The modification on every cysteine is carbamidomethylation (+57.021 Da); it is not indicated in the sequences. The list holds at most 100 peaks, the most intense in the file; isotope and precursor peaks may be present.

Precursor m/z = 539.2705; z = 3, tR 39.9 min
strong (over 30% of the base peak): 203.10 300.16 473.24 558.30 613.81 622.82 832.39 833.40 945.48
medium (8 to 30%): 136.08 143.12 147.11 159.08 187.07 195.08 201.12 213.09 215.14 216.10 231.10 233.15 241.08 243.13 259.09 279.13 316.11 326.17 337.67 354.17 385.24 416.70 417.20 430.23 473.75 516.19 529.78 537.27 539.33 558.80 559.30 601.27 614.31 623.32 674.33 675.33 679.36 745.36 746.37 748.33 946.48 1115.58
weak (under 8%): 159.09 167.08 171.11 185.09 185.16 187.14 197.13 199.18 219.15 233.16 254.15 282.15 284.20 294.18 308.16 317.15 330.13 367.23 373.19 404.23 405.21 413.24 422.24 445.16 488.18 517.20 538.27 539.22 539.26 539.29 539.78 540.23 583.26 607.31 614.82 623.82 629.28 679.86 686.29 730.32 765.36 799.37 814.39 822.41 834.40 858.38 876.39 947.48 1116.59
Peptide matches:
1. EEIEGLISAHDQFK	near certain, 99%
Molecular formula: C71H110N18O25
Backbone bonds with an ion: 12 of 13
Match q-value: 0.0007
From protein: Alpha-actinin-4 (ACTN4, O43707)
Position in protein: 561-574
Species: Homo sapiens
Measured neutral mass: 1614.790 Da
Specificity: one end was not made by the enzyme
Peak labels:
143.12  internal GL-28
147.11  y1
159.08  internal SA
171.11  internal GL
187.07  internal EG
201.12  internal IS
215.14  internal EI-28
231.10  a2
241.08  b2-18
243.13  internal EI
259.09  b2
282.15  internal IEG-18
284.20  internal GLI
294.18  y2
300.16  internal IEG
337.67  y5^2
354.17  b3-18
373.19  y6^2
385.24  internal LISA
404.23  y3-18
405.21  y3-17
413.24  internal IEGL
416.70  y7^2
417.20  y7^2 iso1
422.24  y3
473.24  y8^2
473.75  y8^2 iso1
529.78  y9^2
537.27  y4
538.27  y4 iso1
558.30  y10^2
558.80  y10^2 iso1
559.30  y10^2 iso2
613.81  y11-18^2
614.31  y11-18^2 iso1
614.82  y11-18^2 iso2
622.82  y11^2
623.32  y11^2 iso1
623.82  y11^2 iso2
674.33  y5
675.33  y5 iso1
679.36  y12^2
679.86  y12^2 iso1
745.36  y6
746.37  y6 iso1
814.39  y7-18
832.39  y7
833.40  y7 iso1
834.40  y7 iso2
945.48  y8
946.48  y8 iso1
947.48  y8 iso2
1115.58  y10
1116.59  y10 iso1

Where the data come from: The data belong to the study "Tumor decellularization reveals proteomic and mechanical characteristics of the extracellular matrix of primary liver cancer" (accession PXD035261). Taxonomy: Homo sapiens. Peptides were generated by digestion with trypsin. Instrument = Orbitrap Fusion Lumos; fragmentation = HCD.